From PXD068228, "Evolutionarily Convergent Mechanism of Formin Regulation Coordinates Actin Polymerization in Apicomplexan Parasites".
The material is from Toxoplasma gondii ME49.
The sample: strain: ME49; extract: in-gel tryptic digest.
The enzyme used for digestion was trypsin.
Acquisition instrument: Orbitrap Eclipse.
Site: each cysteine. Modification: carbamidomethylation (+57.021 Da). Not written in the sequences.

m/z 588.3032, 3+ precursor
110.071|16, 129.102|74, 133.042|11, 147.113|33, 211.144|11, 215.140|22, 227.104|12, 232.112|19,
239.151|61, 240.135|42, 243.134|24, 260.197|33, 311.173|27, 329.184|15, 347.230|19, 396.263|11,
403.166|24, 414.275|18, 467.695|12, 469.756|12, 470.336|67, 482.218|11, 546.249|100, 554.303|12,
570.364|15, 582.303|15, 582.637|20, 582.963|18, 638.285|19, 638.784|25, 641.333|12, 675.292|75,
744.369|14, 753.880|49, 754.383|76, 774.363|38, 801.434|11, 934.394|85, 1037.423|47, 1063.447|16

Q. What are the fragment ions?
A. y1 147.113, y2 260.197, y4 470.336, y7 801.434, y8^2 469.756, y14^2 753.880, b7 754.383, b10^2 546.249, y1-18 129.102, b2-18 239.151, b2-17 240.135, b12-18^2 638.285, b12-17^2 638.784, parent-18^3 582.303, parent-17^3 582.637, internal PL 211.144, internal PE 227.104, H immonium 110.071

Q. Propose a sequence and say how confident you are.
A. QKPESSPAHESDPLIK (99%)

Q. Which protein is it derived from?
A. Transmembrane protein (TGME49_293440, A0A125YRE1), residues 27 to 42.

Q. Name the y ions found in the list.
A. y1, y2, y4, y7, y8 and y14.

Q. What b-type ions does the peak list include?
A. b7 and b10.